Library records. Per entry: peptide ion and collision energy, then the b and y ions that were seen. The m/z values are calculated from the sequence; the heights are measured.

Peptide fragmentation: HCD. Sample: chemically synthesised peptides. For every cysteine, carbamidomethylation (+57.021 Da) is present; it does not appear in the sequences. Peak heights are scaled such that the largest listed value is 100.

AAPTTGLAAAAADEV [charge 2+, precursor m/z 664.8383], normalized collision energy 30
118.086 <42> y1, 143.081 <30> b2, 240.134 <8> b3, 247.129 <30> y2,
341.182 <7> b4, 362.156 <22> y3, 433.193 <18> y4, 499.251 <10> b6,
504.230 <29> y5, 575.267 <16> y6, 612.335 <95> b7, 646.304 <13> y7,
683.372 <100> b8, 717.341 <8> y8, 754.409 <83> b9, 825.446 <63> b10,
896.484 <24> b11, 967.521 <11> b12, 1082.548 <10> b13, 1211.590 <10> b14

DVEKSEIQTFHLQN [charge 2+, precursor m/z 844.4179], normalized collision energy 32
133.061 <6> y1, 215.103 <100> b2, 261.119 <44> y2, 344.145 <35> b3,
374.203 <22> y3, 465.232 <4> b8^2, 472.240 <20> b4, 511.262 <98> y4,
515.756 <6> b9^2, 559.272 <36> b5, 657.820 <71> b11^2, 658.331 <59> y5,
672.849 <30> y11^2, 688.315 <36> b6, 714.362 <22> b12^2, 737.370 <18> y12^2,
759.378 <38> y6, 778.391 <24> b13^2, 786.904 <3> y13^2, 801.399 <18> b7,
887.437 <25> y7, 929.457 <9> b8, 1000.521 <25> y8, 1030.505 <8> b9,
1129.564 <18> y9, 1177.573 <19> b10, 1216.596 <49> y10, 1314.632 <7> b11,
1344.691 <5> y11

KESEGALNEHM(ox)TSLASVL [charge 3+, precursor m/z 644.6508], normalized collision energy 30
132.102 <100> y1, 231.170 <30> y2, 258.145 <9> b2, 602.278 <11> b6,
621.775 <14> b11^2, 672.298 <23> b12^2, 715.362 <11> b7, 715.814 <96> b13^2,
772.357 <82> b14^2, 794.388 <19> y15^2, 807.875 <81> b15^2, 829.405 <11> b8,
851.391 <88> b16^2, 900.925 <15> b17^2

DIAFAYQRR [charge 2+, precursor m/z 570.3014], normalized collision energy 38
175.119 <62> y1, 229.118 <100> b2, 300.155 <49> b3, 311.675 <4> y4^2,
331.220 <3> y2, 347.193 <9> y5^2, 420.727 <20> y6^2, 447.224 <7> b4,
456.246 <37> y7^2, 459.279 <4> y3, 512.788 <77> y8^2, 518.261 <5> b5,
622.342 <8> y4, 681.324 <1> b6, 693.379 <13> y5, 840.448 <10> y6,
911.485 <12> y7, 965.484 <3> b8

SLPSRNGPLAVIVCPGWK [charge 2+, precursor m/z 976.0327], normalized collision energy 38
147.113 <26> y1, 333.192 <29> y2, 390.214 <20> y3, 487.266 <100> y4,
497.277 <8> b10^2, 541.309 <6> b5, 546.812 <6> b11^2, 647.297 <28> y5,
859.449 <9> y7, 993.548 <32> b10, 1205.700 <18> b12, 1304.769 <22> b13,
1464.799 <7> b14